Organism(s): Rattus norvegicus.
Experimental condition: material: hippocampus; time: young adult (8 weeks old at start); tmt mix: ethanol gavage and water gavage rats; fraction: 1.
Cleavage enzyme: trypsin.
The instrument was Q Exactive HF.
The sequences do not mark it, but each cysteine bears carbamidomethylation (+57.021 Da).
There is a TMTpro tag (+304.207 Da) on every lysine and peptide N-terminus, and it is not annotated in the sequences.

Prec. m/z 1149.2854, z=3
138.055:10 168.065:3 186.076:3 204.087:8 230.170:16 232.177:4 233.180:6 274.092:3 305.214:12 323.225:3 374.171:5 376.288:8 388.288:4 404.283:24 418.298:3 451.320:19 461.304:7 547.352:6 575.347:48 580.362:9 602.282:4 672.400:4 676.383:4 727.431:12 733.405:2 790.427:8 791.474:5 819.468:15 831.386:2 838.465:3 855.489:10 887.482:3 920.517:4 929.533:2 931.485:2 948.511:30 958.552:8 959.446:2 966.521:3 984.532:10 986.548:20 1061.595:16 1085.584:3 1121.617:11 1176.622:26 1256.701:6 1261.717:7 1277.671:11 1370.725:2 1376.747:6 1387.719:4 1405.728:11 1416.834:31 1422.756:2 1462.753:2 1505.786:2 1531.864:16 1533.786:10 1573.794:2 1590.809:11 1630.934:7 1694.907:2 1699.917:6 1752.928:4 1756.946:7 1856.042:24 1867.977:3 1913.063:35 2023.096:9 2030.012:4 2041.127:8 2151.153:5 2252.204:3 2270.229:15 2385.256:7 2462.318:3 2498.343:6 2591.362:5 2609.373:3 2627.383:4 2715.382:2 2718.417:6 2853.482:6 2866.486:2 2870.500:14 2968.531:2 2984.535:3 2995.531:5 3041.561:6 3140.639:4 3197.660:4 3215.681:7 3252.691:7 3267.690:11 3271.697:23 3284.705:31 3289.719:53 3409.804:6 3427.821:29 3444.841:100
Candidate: VGNPFELDTQQGPQVDKEQFEK
Estimated probability: 0.99
Chemical formula: C135[13C]21H244N32[15N]6O48
Theoretical neutral mass: 3444.8347 Da
Share of listed intensity explained: 53%
Cleavages seen: 20 of 21
Protein's organism: Rattus norvegicus
Measured neutral mass: 3444.834 Da
Interpreted peaks: whole tag at 305.214, PFE internal at 374.171, a1 at 376.288, b1 at 404.283, y1 at 451.320, b2 at 461.304, a3 at 547.352, b3 at 575.347, y2 at 580.362, PFELD internal at 602.282, b4 at 672.400, y3 at 727.431, a5 at 791.474, b5 at 819.468, y4-NH3 at 838.465, y4 at 855.489, a6 at 920.517, b6-NH3 at 931.485, b6 at 948.511, y5-H2O at 966.521, y5 at 984.532, b7 at 1061.595, b8 at 1176.622, b9 at 1277.671, y18^2+ at 1387.719, b10 at 1405.728, y6 at 1416.834, a11 at 1505.786, y7 at 1531.864, b11 at 1533.786, b12-NH3 at 1573.794, b12 at 1590.809, y8 at 1630.934, y10 at 1856.042, y11 at 1913.063, y12-H2O at 2023.096, b16 at 2030.012, y12 at 2041.127, y13-H2O at 2151.153, y14-H2O at 2252.204, y14 at 2270.229, y15 at 2385.256, b17 at 2462.318, y16 at 2498.343, b18 at 2591.362, y17-H2O at 2609.373, y17 at 2627.383, y19-H2O at 2853.482, b20 at 2866.486, y20-NH3 at 2968.531, b21 at 2995.531